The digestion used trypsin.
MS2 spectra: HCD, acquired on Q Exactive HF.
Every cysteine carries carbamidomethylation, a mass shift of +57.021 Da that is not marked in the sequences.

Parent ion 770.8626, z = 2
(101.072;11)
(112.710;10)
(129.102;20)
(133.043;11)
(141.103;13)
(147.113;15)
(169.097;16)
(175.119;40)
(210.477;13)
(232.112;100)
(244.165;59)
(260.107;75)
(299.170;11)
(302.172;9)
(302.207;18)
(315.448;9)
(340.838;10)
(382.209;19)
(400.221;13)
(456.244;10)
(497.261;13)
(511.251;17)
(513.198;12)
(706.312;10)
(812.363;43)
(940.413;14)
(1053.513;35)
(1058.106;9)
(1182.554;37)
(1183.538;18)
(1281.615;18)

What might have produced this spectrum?
CVVELQGEEHGQR (very high, 99%)

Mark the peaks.
232.112 is a2, 260.107 is b2, 812.363 is y7, 175.119 is y1, 1182.554 is y10, 1053.513 is y9, 1281.615 is y11, 940.413 is y8, 497.261 is y4, 133.043 is a1, 101.072 is immonium Q, 299.170 is int(LQG)